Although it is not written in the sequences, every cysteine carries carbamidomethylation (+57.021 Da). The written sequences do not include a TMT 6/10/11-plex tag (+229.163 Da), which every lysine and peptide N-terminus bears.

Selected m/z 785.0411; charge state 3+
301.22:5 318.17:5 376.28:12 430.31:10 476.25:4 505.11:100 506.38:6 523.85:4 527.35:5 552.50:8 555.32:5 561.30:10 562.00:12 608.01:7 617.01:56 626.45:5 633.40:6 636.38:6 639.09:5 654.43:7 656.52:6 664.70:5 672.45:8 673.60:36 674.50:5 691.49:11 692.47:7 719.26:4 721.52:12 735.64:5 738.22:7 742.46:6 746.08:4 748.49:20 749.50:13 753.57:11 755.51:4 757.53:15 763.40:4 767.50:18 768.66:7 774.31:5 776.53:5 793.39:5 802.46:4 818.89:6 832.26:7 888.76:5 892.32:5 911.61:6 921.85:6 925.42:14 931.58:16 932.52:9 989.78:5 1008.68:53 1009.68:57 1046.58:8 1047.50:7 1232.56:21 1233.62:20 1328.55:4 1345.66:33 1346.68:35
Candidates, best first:
1. APEDCEDGELPYGWEK - 99%
PTMs: only the fixed ones; Precursor mass error: +1.2 ppm; Protein: Membrane-associated guanylate kinase, WW and PDZ domain-containing protein 3 (MAGI3, Q5TCQ9); Residues whose order the peaks leave open: P2-E3, D4-C5, G8-E9, W14-E15
Fragment annotation: y1 at 376.28, y3 at 691.49, y4 at 748.49, y5 at 911.61, y6 at 1008.68, y7^2 at 561.30, y9^2 at 654.43, y11^2 at 776.53, b1 at 301.22, b3 at 527.35, b5 at 802.46, b6 at 931.58, b7 at 1046.58, b9 at 1232.56, b9^2 at 617.01, b10 at 1345.66, b10^2 at 673.60, y11-H2O^2 at 767.50, y6^2 or y2 at 505.11, y4 13C at 749.50, b6 13C at 932.52, b9 13C at 1233.62

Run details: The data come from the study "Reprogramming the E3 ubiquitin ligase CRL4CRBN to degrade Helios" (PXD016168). Material from Homo sapiens was analysed. Recorded for this sample: run type: fraction series; strain: Jurkat; material: cells; health: T-cell acute lymphoblastic leukemia cell line; time: 4 hours; tmt channels: vehicle (DMSO) x3, ALV1 1 µM, ALV2 1 µM; fraction: 16. Cleaved with trypsin. The peptide ions were fragmented by CID; the mass spectrometer was Orbitrap Fusion Lumos. Fragments were measured at unit resolution, so match them within 0.5 m/z.